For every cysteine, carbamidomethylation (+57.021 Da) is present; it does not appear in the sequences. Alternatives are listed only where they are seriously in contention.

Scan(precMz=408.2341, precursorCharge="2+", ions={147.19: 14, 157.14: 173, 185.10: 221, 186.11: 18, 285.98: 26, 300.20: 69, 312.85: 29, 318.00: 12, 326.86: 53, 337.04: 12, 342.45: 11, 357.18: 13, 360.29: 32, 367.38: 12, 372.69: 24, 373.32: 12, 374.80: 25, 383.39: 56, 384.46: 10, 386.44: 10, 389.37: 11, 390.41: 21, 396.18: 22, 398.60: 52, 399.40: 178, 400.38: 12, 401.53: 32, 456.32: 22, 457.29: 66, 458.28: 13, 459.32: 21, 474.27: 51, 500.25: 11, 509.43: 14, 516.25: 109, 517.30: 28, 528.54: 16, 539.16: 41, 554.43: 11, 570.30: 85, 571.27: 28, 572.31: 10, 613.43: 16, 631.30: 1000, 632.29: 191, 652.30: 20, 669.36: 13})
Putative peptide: ALDGVNVK [0.99]
Mods: none
Calculated mass: 814.4549 Da
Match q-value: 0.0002
Measured neutral mass: 814.454 Da
Peak assignments: 631.30 = y(6), 185.10 = b(2), 632.29 = y(6) 13C, 399.40 = p-H2O^2+, 157.14 = a(2), 516.25 = y(5), 570.30 = b(6), 300.20 = b(3), 360.29 = y(3), 571.27 = b(6) 13C, 517.30 = y(5) 13C, 372.69 = y(7)^2+, 456.32 = b(5), 459.32 = y(4)

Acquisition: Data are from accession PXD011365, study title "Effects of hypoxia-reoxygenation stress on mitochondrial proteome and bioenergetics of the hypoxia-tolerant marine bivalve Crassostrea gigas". The sample derives from Magallana gigas. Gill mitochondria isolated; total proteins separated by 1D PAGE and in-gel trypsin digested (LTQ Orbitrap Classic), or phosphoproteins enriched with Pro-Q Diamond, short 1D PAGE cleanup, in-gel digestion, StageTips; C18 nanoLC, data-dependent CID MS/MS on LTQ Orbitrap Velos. Sample conditions: material: gill mitochondria; extract: phosphoprotein-enriched mitochondrial proteins. The enzyme used for digestion was trypsin. Fragment m/z values are accurate only to about 0.5.